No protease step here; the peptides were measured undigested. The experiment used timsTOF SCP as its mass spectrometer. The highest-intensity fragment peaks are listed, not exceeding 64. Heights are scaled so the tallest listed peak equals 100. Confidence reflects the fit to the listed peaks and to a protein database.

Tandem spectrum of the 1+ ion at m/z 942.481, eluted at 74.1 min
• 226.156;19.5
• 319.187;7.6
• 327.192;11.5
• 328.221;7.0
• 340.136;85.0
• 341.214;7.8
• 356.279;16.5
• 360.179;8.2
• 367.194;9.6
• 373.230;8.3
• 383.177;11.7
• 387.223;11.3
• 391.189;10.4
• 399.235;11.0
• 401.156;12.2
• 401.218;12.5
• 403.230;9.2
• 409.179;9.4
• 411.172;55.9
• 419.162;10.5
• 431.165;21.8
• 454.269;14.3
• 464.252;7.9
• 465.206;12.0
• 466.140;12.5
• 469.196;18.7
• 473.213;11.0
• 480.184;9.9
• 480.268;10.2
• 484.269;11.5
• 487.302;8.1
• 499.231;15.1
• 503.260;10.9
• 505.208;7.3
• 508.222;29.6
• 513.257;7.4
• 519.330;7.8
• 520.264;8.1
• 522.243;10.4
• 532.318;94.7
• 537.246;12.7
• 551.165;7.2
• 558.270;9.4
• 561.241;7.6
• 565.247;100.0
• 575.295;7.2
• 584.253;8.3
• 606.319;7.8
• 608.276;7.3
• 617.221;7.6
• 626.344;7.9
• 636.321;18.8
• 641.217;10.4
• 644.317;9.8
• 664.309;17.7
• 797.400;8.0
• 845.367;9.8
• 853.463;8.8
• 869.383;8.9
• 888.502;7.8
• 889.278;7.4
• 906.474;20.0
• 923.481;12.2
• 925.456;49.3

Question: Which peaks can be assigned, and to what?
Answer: 532.318 is y5, 340.136 is b3, 411.172 is b4, 508.222 is b5, 565.247 is b6, 664.309 is b7, 383.177 is a4, 537.246 is a6, 636.321 is a7, 925.456 is p-17, 401.218 is internal PGVF

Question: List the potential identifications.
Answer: [-17.0265]-QPMAPGVFL
How sure: 0.99
Not ruled out: none close

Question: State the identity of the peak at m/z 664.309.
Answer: Peak m/z 664.309 -> b7: the first 7 residues (QPMAPGV), charge 1+.

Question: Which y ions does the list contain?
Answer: y5.